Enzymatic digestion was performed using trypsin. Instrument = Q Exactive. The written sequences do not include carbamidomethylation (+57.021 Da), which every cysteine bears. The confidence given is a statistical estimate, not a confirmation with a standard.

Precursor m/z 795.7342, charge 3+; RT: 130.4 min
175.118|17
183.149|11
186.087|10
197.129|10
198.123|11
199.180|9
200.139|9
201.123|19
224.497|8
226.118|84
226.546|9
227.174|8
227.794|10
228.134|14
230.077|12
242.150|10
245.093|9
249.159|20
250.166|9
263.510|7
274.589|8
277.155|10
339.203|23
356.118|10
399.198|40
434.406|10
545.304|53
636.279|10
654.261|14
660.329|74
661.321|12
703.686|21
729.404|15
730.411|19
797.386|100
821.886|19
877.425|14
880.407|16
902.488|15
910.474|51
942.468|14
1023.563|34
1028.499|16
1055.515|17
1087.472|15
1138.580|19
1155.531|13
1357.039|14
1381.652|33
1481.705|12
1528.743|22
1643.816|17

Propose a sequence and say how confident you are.
* YLPQLQNFNEDLLHDLQER | 99%

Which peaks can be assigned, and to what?
175.118 y1, 545.304 y4, 660.329 y5, 797.386 y6, 399.198 y6++, 910.474 y7, 1023.563 y8, 1138.580 y9, 1381.652 y11, 1528.743 y12, 821.886 y13++, 942.468 y15++, 703.686 y17+++, 277.155 b2, 877.425 y14-NH3++, 249.159 a2, 198.123 internal PQ-CO, 199.180 internal LL-CO, 226.118 internal PQ, 227.174 internal LL, 242.150 internal QL, 339.203 internal LPQ